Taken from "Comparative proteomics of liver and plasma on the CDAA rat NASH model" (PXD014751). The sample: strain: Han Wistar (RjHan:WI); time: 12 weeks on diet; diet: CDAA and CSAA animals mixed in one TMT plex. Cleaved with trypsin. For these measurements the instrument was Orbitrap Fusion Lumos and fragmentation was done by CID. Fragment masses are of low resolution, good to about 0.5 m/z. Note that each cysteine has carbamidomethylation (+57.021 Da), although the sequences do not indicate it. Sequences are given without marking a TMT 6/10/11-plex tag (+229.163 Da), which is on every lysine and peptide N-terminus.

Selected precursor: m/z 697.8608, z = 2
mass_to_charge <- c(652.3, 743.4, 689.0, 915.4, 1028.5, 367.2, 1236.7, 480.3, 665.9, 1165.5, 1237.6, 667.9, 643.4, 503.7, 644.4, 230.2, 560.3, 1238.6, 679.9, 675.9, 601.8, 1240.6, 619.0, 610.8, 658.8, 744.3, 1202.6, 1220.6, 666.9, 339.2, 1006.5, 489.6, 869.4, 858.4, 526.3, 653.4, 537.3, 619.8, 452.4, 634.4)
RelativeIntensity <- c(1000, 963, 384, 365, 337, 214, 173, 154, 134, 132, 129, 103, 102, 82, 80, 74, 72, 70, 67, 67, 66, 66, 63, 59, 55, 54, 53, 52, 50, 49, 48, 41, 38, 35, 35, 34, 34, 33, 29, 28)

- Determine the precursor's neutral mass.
  1393.707 Da = 2 × (m/z − 1.00728).

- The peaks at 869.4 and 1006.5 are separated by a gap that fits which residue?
  The spacing of 137.1 matches histidine (H), whose residue mass is 137.1.

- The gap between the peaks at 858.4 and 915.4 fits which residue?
  The gap is 57.0, which matches glycine (G), residue mass 57.0.

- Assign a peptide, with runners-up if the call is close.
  {"HIGDGCHLTR": "99%"}

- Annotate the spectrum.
  a1 = 339.2 | b1 = 367.2 | a2 = 452.4 | b2 = 480.3 | b7(2+) = 503.7 | y4 = 526.3 | b3 = 537.3 | b8(2+) = 560.3 | b9(2+) = 610.8 | b4-H2O = 634.4 | b4 = 652.3 | b4+i = 653.4 | parent-H2O(2+) = 689.0 | y6 = 743.4 | y6+i = 744.3 | y7 = 858.4 | b6 = 869.4 | y8 = 915.4 | b7 = 1006.5 | y9 = 1028.5 | b9-H2O = 1202.6 | b9 = 1220.6

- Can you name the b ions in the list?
  b1, b2, b3, b4, b6, b7, b8 and b9.

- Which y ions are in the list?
  y4, y6, y7, y8 and y9.

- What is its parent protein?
  Thiol S-methyltransferase TMT1B (Tmt1b, Q562C4), residues 197 to 206.

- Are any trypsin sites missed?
  Missed sites: 0.